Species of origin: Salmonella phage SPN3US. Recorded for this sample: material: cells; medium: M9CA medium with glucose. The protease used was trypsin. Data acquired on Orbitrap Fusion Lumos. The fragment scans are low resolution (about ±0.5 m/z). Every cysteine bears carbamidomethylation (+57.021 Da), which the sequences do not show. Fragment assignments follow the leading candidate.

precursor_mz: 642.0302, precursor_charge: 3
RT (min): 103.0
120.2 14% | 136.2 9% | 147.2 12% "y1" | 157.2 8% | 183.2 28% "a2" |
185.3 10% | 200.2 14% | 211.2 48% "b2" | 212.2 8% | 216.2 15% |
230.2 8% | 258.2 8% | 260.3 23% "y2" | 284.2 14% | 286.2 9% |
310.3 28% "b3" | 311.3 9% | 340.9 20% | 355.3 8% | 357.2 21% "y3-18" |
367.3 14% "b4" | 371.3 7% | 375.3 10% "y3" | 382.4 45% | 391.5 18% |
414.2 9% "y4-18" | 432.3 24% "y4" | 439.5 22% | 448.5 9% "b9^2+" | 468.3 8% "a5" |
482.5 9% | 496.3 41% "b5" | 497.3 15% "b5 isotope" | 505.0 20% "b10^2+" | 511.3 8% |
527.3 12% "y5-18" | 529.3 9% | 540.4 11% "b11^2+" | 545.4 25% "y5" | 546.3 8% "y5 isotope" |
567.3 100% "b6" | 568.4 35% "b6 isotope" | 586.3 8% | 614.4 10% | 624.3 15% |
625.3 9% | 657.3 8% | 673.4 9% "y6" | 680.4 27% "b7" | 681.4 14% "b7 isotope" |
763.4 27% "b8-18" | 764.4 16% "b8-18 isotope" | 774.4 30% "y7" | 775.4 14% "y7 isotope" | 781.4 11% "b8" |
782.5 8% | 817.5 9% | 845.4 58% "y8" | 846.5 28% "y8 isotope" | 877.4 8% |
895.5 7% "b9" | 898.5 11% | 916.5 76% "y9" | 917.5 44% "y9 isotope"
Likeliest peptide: (+26.02)-LAVGEALTNIAATQIGDIK
Conf.: good
Runners-up: none
Calculated mass: 1923.0677 Da | Error: +0.6 ppm | Cleavages seen: 17 of 18 | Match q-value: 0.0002 | Residues the ladder does not order: L1-A2